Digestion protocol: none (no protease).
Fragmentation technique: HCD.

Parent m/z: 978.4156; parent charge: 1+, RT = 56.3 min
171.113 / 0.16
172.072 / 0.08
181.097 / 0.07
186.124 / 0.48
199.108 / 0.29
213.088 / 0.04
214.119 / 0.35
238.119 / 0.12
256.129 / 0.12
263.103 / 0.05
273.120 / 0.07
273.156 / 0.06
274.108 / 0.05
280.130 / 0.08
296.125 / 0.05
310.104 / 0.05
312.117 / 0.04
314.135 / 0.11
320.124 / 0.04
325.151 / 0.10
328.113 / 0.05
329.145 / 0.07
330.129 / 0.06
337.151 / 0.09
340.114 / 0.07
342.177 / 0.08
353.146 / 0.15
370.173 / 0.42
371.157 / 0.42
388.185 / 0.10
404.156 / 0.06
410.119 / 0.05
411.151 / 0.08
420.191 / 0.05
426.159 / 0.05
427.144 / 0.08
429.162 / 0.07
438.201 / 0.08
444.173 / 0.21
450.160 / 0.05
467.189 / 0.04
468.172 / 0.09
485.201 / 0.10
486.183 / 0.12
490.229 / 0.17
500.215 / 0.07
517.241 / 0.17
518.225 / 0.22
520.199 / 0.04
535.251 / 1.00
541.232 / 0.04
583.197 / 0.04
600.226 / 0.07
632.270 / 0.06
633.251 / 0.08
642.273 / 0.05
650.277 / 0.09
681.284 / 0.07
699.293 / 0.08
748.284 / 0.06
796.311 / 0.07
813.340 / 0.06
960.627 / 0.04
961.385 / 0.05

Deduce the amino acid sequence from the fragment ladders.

From precursor m/z 978.4156 and charge 1+, the neutral mass comes to 977.408 Da.

y series, read from the C-terminus, starting from water plus a proton (19.018):
y2 280.130: +261.112 = a gap that may be F + N (this step gives no order)
y3 337.151: +57.021 = G
y4 438.201: +101.050 = T
y5 535.251: +97.050 = P
y6 650.277: +115.026 = D
How far from the last y ion to MH+? 328.14 = unidentified residues

Take a proton (1.007) as the start and read the b series from the N-terminus:
b2 214.119: +213.112 = a gap that may be G + R, or N + V (this step gives no order)
b3 329.145: +115.026 = D
b4 444.173: +115.028 = D
b6 642.273: +198.100 = a gap that may be P + T (this step gives no order)
b7 699.293: +57.020 = G
b8 813.340: +114.047 = N
Subtract the last b ion from the whole peptide (MH+, less water): 147.07 = F

Result: (213.112 Da)DDPTGNF, incomplete where a mass is shown.

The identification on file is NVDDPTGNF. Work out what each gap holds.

The gap of 213.112 is NV, calculated 213.111.
Peptide mass: 977.409 Da (calculated).

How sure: 0.99
Explained peaks: 280.130 = y2; 337.151 = y3; 438.201 = y4; 535.251 = y5; 650.277 = y6; 214.119 = b2; 329.145 = b3; 444.173 = b4; 642.273 = b6; 699.293 = b7; 813.340 = b8; 420.191 = y4-18; 517.241 = y5-18; 518.225 = y5-17; 632.270 = y6-18; 633.251 = y6-17; 748.284 = y7-17; 426.159 = b4-18; 427.144 = b4-17; 681.284 = b7-18; 796.311 = b8-17; 186.124 = a2; 961.385 = parent-17; 171.113 = internal-PT-28; 172.072 = internal-GN; 181.097 = internal-PT-18; 199.108 = internal-PT; 213.088 = internal-DP; 238.119 = internal-PTG-18; 256.129 = internal-PTG; 273.120 = internal-TGN; 296.125 = internal-DPT-18; 314.135 = internal-DPT; 328.113 = internal-DDP; 330.129 = internal-VDD; 370.173 = internal-PTGN; 371.157 = internal-DPTG; 429.162 = internal-DDPT